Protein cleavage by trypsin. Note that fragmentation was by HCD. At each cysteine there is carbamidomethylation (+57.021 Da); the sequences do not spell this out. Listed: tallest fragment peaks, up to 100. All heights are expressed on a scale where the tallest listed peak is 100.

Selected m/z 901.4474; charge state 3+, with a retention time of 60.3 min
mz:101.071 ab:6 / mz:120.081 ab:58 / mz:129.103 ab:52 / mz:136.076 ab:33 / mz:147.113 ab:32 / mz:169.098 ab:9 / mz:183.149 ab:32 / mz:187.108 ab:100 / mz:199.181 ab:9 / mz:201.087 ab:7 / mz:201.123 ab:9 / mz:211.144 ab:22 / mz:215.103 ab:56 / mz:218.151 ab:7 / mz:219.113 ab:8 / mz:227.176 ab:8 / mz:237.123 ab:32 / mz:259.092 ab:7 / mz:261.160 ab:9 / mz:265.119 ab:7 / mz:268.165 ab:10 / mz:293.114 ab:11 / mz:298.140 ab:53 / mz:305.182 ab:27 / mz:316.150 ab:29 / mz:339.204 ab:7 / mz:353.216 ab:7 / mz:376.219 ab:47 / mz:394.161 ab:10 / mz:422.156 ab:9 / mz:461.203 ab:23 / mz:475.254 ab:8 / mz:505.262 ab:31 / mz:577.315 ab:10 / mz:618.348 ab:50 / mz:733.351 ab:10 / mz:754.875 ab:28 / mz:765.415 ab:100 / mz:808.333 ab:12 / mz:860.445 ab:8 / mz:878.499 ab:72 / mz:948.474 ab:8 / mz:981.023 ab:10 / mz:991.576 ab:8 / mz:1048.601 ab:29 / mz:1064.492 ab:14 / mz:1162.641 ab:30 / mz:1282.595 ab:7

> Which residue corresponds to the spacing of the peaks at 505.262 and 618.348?
A gap of 113.086 fits leucine or isoleucine (L/I), residue mass 113.084.

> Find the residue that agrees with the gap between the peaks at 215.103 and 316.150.
The spacing of 101.047 matches threonine (T), whose residue mass is 101.048.

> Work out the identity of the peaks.
147.113 -> y1 +K, 218.151 -> y2 +A, 305.182 -> y3 +S, 376.219 -> y4 +A, 505.262 -> y5 +E, 618.348 -> y6 +L, 765.415 -> y7 +F, 878.499 -> y8 +L, 991.576 -> y9 +L, 1048.601 -> y10 +G, 1162.641 -> y11 +N, 215.103 -> b2 +DV, 316.150 -> b3 +T, 808.333 -> b7, 1064.492 -> b9 +KQ, 1282.595 -> b11 +FA, 129.103 -> y1-18, 201.123 -> y2-17, 298.140 -> b3-18, 461.203 -> b4-18, 187.108 -> a2, 199.181 -> int(LL-28), 201.087 -> int(EA), 219.113 -> int(FA), 227.176 -> int(LL), 237.123 -> int(TY-28), 259.092 -> int(EE), 261.160 -> int(LF), 265.119 -> int(TY), 293.114 -> int(YE), 394.161 -> int(TYE), 422.156 -> int(YEE), 101.071 -> imm(Q), 120.081 -> imm(F), 136.076 -> imm(Y)

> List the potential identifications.
DVTYEEAKQFAEENGLLFLEASAK (confidence 0.99)

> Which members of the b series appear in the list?
b2, b3, b7, b9 and b11.